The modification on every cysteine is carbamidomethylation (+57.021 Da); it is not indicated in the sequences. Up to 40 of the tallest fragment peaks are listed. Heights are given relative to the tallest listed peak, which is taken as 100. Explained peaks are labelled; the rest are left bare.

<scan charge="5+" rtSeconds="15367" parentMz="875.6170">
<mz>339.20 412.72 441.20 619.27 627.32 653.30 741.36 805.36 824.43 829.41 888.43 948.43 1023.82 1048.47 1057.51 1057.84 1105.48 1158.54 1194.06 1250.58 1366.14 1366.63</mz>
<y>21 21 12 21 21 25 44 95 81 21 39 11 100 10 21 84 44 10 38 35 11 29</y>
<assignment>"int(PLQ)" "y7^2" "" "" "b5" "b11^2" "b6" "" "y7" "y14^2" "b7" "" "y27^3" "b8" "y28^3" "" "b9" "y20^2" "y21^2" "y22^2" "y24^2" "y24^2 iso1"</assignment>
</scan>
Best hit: VHQYVNFCGVTPLQCALADFMAGHPEHIDELPAFYQAK - 90%
Calculated mass: 4373.0496 Da
Precursor error: -0.2 ppm
Bonds covered: 13 of 37
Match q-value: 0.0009
Protein: Methionine/glutamine aminotransferase (PP_0858, Q88PJ2)
Organism: Pseudomonas putida
Precursor neutral mass: 4373.049 Da
Stretches of unproven order: V1-V5, P12-Q14, C15-A16, D19-H24, P25-L31, P32-K38

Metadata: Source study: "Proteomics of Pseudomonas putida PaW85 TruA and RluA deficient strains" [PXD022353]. Sample origin: Pseudomonas putida KT2440. The sample: strain: PaW85 (KT2440 isogenic); material: whole cells; genotype: wild type; medium: M9 glucose + casamino acids; time: mid-log phase. Proteins were subjected to digestion with trypsin. Measurements were performed with LTQ Orbitrap XL as the instrument.